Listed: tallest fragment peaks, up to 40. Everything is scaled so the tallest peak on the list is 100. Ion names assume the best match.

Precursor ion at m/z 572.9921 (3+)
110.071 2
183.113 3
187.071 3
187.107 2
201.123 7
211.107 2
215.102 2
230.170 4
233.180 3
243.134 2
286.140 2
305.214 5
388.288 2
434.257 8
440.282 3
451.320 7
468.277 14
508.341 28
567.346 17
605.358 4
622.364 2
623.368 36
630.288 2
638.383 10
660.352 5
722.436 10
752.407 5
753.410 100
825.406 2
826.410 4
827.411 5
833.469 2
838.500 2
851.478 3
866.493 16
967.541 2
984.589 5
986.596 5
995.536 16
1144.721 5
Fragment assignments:
- y1 +K(+304.21), 451.320
- y2 +G, 508.341
- y3 +D, 623.368
- y4 +V, 722.436
- y5 +E, 851.478
- b1 +(+304.21)-Y, 468.277
- b2 +V, 567.346
- b3 +A, 638.383
- b4 +D, 753.410
- b5 +I, 866.493
- b6 +E, 995.536
- y3-H2O, 605.358
- y5-H2O, 833.469
- a1, 440.282
- a5, 838.500
- a6, 967.541
- int(AD), 187.071
- int(VD-CO), 187.107
- int(VD), 215.102
- int(IE), 243.134
- int(VAD), 286.140
- cleaved tag, 305.214
Best candidate: (+304.21)-YVADIEVDGK(+304.21)
Confidence: very strong, 99%
Also possible: n/a
Modified residues: a TMTpro tag on the N-terminus and a TMTpro tag on K10
Chemical formula: C65[13C]14H127N13[15N]4O24
Calculated mass: 1715.9591 Da
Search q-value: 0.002
Observed mass: 1715.954 Da
Cleavage: one end was not made by the enzyme
Residues the ladder does not order: none

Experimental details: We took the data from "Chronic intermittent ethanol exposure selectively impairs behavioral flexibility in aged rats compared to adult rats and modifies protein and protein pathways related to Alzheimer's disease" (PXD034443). Species of origin: Rattus norvegicus. Sample details: material: hippocampus; time: aged (70 weeks old at start); tmt mix: ethanol gavage and water gavage rats; fraction: 21. Digestion protease: trypsin. For these measurements the instrument was Q Exactive HF.